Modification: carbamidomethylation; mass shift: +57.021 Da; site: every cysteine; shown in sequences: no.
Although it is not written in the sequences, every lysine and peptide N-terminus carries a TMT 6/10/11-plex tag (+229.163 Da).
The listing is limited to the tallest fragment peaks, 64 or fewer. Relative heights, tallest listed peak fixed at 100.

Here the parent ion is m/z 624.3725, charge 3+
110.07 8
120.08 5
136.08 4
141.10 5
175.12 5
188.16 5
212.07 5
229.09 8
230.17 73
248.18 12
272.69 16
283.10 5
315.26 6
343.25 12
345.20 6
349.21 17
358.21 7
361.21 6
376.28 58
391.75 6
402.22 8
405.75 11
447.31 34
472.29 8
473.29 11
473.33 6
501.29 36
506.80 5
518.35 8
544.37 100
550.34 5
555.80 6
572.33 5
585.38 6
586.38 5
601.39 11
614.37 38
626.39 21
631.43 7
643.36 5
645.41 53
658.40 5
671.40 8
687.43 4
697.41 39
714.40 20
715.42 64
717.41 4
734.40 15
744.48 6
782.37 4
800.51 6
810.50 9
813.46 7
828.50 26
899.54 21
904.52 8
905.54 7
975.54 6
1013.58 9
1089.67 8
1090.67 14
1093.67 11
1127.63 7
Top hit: DGVLTLANNVTPAK - 99%
PTMs: only the fixed ones
Intensity explained: 66%
Bond coverage: 13 of 13
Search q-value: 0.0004
Assignments: 376.28 y1, 447.31 y2, 544.37 y3, 272.69 y3++, 645.41 y4, 744.48 y5, 345.20 b1, 402.22 b2, 501.29 b3, 614.37 b4, 715.42 b5, 828.50 b6, 899.54 b7, 1013.58 b8, 1127.63 b9, 697.41 b5-H2O, 810.50 b6-H2O, 473.29 a3, 586.38 a4, 687.43 a5, 800.51 a6, 229.09 NN internal, 230.17 tag ion

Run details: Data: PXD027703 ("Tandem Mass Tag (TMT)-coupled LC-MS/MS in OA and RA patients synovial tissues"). This sample is of Homo sapiens origin. Sample conditions: run type: fraction series; material: synovial tissue; mixed groups: rheumatoid arthritis pools and osteoarthritis pools; extract: high pH reversed-phase peptide fraction. The enzyme used for digestion was trypsin. Peptides were fragmented with HCD and the spectra were recorded on Q Exactive.